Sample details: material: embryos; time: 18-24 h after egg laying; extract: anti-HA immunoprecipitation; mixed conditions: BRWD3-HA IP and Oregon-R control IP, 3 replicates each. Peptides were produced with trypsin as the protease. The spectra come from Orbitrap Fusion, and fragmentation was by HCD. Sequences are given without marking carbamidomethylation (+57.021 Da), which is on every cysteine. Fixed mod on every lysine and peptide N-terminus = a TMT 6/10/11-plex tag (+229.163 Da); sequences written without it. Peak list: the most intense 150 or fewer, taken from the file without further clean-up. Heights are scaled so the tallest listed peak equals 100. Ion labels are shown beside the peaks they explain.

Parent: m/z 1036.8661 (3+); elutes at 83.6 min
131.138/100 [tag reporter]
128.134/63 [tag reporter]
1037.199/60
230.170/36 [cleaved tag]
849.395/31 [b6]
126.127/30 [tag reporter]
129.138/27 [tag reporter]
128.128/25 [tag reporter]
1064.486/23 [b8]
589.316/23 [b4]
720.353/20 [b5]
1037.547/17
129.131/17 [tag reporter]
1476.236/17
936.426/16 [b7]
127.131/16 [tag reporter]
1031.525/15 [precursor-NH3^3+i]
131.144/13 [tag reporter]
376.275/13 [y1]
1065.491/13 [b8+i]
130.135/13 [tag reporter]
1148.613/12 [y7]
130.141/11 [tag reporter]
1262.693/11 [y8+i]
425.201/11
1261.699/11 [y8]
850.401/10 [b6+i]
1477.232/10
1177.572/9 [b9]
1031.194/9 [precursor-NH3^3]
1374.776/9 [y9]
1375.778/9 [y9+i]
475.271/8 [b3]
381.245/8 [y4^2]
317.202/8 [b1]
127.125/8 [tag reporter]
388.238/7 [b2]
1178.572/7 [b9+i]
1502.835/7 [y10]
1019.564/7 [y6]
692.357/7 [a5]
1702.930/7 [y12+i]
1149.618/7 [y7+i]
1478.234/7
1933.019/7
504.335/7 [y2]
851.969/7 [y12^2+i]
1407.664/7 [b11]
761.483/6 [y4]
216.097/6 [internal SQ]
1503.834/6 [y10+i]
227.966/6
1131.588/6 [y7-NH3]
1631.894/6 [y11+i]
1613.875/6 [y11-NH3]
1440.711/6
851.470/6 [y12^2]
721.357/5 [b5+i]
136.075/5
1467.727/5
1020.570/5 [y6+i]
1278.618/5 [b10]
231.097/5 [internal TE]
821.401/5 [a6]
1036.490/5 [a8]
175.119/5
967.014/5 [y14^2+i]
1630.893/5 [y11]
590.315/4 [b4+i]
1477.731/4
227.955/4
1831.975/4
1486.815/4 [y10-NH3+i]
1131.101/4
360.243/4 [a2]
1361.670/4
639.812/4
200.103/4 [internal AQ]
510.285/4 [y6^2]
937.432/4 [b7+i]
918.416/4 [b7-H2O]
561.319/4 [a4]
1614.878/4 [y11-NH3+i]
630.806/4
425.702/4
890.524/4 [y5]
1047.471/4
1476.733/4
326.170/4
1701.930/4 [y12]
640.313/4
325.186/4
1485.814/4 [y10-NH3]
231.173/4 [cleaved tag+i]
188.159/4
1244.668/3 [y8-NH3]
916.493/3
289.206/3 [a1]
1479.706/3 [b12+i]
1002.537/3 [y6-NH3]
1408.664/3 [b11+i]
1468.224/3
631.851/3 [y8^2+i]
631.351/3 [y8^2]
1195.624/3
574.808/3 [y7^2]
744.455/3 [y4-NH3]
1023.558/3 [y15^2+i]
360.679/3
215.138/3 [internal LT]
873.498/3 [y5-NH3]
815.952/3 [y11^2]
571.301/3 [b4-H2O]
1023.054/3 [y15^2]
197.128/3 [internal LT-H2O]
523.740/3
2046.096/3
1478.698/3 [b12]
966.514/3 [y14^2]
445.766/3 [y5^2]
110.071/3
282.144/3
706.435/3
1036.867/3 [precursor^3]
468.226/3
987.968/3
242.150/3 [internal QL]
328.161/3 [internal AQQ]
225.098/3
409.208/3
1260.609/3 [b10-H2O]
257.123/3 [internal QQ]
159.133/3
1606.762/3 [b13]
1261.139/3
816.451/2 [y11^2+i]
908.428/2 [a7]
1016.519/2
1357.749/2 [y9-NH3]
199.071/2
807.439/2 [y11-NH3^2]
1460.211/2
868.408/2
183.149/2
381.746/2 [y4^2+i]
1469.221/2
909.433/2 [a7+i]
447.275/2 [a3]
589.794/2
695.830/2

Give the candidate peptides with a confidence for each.
- SASNMESQLTEAQQLLEEETRQK - secure, 99%

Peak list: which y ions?
y1, y2, y4, y5, y6, y7, y8, y9, y10, y11, y12, y14 and y15.